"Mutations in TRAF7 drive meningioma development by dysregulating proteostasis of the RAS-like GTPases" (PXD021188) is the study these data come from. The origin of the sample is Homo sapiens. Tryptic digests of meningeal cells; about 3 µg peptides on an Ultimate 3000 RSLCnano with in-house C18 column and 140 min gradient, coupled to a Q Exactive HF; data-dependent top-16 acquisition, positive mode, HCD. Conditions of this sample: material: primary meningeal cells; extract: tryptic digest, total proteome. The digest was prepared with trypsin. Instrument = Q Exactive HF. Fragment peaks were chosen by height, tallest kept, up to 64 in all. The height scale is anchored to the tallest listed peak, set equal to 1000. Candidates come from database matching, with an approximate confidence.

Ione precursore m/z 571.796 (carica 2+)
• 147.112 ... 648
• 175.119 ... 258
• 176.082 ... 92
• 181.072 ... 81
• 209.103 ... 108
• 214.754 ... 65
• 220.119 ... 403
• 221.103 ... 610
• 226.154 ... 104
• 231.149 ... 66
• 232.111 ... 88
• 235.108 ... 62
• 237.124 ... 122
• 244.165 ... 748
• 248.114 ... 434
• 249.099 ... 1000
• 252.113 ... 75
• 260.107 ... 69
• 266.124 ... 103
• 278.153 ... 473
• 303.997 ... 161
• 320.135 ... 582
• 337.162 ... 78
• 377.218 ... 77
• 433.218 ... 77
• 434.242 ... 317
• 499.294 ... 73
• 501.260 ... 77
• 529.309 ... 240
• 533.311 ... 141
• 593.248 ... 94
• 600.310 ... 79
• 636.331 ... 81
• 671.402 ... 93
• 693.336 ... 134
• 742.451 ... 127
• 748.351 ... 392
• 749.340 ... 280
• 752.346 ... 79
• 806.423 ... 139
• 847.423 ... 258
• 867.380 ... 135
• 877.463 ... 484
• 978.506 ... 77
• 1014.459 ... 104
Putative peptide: QHALC[+57.0215]VGVMK - secure, 99%
Modified residues: carbamidomethylation on C5 | Formula: C48H83N15O13S2 | Explained intensity: 60% | Cleavages seen: 8 of 9 | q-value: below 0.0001 | Precursor neutral mass: 1141.577 Da | Order not fixed by the main ion series: Q1-H2
Peak assignments:
• 147.112 ... 648 y1
• 175.119 ... 258 unknown
• 176.082 ... 92 unknown
• 181.072 ... 81 unknown
• 209.103 ... 108 internal-HA
• 214.754 ... 65 unknown
• 220.119 ... 403 unknown
• 221.103 ... 610 unknown
• 226.154 ... 104 unknown
• 231.149 ... 66 unknown
• 232.111 ... 88 internal-C[+57.0215]V-CO
• 235.108 ... 62 unknown
• 237.124 ... 122 unknown
• 244.165 ... 748 unknown
• 248.114 ... 434 b2-H2O
• 249.099 ... 1000 b2-NH3
• 252.113 ... 75 unknown
• 260.107 ... 69 internal-C[+57.0215]V
• 266.124 ... 103 b2
• 278.153 ... 473 y2
• 303.997 ... 161 unknown
• 320.135 ... 582 b3-NH3
• 337.162 ... 78 b3
• 377.218 ... 77 y3
• 433.218 ... 77 b8^2
• 434.242 ... 317 y4
• 499.294 ... 73 unknown
• 501.260 ... 77 unknown
• 529.309 ... 240 unknown
• 533.311 ... 141 y5
• 593.248 ... 94 b5-NH3
• 600.310 ... 79 unknown
• 636.331 ... 81 unknown
• 671.402 ... 93 unknown
• 693.336 ... 134 y6
• 742.451 ... 127 unknown
• 748.351 ... 392 b7-H2O
• 749.340 ... 280 b7-NH3
• 752.346 ... 79 unknown
• 806.423 ... 139 y7
• 847.423 ... 258 b8-H2O
• 867.380 ... 135 unknown
• 877.463 ... 484 y8
• 978.506 ... 77 unknown
• 1014.459 ... 104 unknown